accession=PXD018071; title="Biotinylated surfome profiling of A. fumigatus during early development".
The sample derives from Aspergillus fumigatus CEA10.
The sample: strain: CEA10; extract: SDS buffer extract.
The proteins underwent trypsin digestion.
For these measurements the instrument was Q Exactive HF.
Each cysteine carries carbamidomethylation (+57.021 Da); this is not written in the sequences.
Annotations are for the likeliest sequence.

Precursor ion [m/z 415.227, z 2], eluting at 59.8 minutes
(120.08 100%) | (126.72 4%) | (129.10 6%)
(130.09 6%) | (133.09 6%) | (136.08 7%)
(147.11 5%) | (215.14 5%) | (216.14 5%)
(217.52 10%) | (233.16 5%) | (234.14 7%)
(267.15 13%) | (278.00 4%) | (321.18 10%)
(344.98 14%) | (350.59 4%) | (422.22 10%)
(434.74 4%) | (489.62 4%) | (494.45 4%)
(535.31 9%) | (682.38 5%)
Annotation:
  147.11 y1 +K
  234.14 y2 +S
  321.18 y3 +S
  422.22 y4 +T
  535.31 y5 +L
  682.38 y6 +F
  129.10 y1-H2O
  130.09 y1-NH3
  216.14 y2-H2O
  267.15 a2
  215.14 LT internal
  120.08 Imm-F
Possible sequences:
* FFLTSSK (0.99)
Mods: none; Molecular formula: C40H60N8O11; Theoretical neutral mass: 828.4382 Da; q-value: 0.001; Protein match: Plasma membrane ATPase (KXV57_006029, A0A8H4IC35); Measured neutral mass: 828.439 Da; Order not shown by the fragments: none